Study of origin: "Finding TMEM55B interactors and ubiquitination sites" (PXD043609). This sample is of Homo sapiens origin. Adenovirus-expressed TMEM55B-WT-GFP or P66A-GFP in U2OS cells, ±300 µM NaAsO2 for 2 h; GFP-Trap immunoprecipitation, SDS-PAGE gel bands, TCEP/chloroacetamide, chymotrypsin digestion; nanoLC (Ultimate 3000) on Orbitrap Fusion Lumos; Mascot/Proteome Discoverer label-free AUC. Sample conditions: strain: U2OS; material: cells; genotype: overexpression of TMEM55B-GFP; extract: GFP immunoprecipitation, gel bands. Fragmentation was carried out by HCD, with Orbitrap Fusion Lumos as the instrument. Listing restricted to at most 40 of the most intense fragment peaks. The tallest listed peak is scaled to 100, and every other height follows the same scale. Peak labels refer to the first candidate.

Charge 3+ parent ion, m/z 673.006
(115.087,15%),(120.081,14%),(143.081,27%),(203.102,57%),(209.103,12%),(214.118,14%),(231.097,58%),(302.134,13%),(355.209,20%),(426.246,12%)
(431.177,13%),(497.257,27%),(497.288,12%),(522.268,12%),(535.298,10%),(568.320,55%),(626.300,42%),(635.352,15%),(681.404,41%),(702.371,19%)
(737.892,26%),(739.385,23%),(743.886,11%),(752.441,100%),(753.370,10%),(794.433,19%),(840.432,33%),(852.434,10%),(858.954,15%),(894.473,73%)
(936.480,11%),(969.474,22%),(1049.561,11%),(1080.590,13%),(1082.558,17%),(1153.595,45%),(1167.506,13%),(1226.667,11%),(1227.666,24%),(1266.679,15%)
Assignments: 115.087 a2 | 120.081 F immonium | 143.081 b2 | 214.118 b3 | 355.209 y3 | 426.246 y4 | 497.288 y5 | 568.320 y6 | 681.404 y7 | 752.441 y8 | 1226.667 y12
Peptide: AAANGFC[Carbamidomethyl]VFNNVAIAAAHAK
Match confidence: very likely, 90%
Calculated monoisotopic mass: 2016.0000 Da | Matched intensity: 32% | Bond coverage: 9 of 19 | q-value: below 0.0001 | Protein match: Polyamine deacetylase HDAC10 (HDAC10, Q969S8) | Taxon: Homo sapiens | Order not fixed by the main ion series: N4-V8, F9-V12, H18-K20